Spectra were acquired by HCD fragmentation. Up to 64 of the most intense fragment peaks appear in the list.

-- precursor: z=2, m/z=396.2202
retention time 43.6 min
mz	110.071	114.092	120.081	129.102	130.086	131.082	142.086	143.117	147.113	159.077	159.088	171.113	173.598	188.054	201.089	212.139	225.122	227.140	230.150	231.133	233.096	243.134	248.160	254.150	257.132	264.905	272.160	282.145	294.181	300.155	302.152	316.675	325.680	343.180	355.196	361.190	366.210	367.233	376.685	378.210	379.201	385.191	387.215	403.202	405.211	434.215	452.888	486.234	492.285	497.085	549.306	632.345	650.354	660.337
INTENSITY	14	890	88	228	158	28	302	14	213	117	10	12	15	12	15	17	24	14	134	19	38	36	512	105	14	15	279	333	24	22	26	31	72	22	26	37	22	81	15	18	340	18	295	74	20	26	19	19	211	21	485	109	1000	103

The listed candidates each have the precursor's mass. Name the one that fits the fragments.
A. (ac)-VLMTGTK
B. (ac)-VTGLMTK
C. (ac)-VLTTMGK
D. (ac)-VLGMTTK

B = (ac)-VTGLMTK.

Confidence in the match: 0.99
Fragment matches: {"a1": 114.092, "y1-H2O": 129.102, "y1-NH3": 130.086, "internal-TG-CO": 131.082, "b1": 142.086, "internal-GL-CO": 143.117, "y1": 147.113, "internal-TG": 159.077, "internal-GL": 171.113, "b2-H2O": 225.122, "y2-H2O": 230.150, "y2-NH3": 231.133, "internal-MT": 233.096, "b2": 243.134, "y2": 248.160, "a3": 272.160, "b3-H2O": 282.145, "b3": 300.155, "internal-GLM": 302.152, "y6-H2O++": 316.675, "y6++": 325.680, "y3-H2O": 361.190, "y3": 379.201, "p-H2O++": 387.215, "internal-TGLM": 403.202, "y4": 492.285, "y5": 549.306, "y6-H2O": 632.345, "y6": 650.354}